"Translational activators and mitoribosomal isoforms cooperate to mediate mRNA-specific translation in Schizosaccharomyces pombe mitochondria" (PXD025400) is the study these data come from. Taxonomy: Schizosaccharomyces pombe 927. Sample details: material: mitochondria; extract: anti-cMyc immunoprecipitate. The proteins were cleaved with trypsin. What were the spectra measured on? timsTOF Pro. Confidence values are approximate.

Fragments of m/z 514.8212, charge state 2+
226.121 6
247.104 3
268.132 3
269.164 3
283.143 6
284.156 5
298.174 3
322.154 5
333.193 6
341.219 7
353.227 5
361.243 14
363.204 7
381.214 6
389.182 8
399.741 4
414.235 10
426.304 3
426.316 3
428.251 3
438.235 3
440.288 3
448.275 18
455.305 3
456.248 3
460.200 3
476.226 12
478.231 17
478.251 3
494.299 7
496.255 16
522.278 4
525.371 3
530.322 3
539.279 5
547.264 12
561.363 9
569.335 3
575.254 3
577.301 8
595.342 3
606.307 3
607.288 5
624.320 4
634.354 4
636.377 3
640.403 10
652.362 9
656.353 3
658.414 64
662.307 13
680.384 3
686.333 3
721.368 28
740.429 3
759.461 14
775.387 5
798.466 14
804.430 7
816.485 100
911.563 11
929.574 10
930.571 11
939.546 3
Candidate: VLGTPISTLK (very strong, 99%)
Share of listed intensity explained: 46% | Protein: Carbamoyl phosphate synthase arginine-specific large chain, mitochondrial (arg4, O94313) | Protein positions: 194-203 | Species: Schizosaccharomyces pombe | Observed mass: 1027.628 Da
Fragment matches: y(3) +TLK = 361.243; y(4) +S = 448.275; y(5) +I = 561.363; y(6) +P = 658.414; y(7) +T = 759.461; y(8) +G = 816.485; y(9) +L = 929.574; y(6)-H2O = 640.403; y(8)-H2O = 798.466; y(8)-H2O++ = 399.741; y(9)-H2O = 911.563; int PIS = 298.174